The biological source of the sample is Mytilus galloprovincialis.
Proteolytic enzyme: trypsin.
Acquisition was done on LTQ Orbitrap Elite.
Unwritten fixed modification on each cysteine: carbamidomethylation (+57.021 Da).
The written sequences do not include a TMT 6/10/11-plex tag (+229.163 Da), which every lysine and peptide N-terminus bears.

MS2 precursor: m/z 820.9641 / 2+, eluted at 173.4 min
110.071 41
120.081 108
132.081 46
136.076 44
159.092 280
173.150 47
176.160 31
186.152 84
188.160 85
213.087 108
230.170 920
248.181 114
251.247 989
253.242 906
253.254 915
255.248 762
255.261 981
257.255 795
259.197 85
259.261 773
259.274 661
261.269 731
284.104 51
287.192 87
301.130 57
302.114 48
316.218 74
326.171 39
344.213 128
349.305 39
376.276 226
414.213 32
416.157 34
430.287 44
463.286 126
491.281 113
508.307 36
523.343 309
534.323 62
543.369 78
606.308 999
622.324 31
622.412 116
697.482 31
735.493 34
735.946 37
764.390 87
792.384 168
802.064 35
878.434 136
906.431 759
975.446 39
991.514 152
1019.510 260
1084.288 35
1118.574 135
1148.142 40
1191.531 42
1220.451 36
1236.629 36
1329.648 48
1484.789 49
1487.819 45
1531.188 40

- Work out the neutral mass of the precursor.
  Neutral mass = 2 × (m/z − 1.00728) = 1639.914 Da.

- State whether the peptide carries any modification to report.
  No, there is none to report.

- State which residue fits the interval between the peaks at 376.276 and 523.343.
  They sit 147.067 apart, and that matches phenylalanine (F) (residue mass 147.068).

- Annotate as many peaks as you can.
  {"120.081": "imm(F)", "159.092": "imm(W)", "230.170": "intact tag", "259.197": "a1", "287.192": "b1", "316.218": "a2", "344.213": "b2", "376.276": "y1", "414.213": "int WNL", "416.157": "int DWN", "463.286": "a3", "491.281": "b3", "523.343": "y2", "606.308": "b4", "622.412": "y3", "735.493": "y4", "764.390": "a5", "792.384": "b5", "878.434": "a6", "906.431": "b6", "991.514": "a7", "1019.510": "b7", "1118.574": "b8"}

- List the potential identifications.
  GGFDWNLVFK
Conf.: almost certain, 99%
Close rivals: none in contention

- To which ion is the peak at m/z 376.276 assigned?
  Assignment for m/z 376.276: y1, i.e. the last residue (K), charge 1+.

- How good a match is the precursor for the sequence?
  Taking 820.9637 as the calculated m/z, the error equals +0.5 ppm.

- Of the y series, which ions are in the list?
  y1, y2, y3 and y4.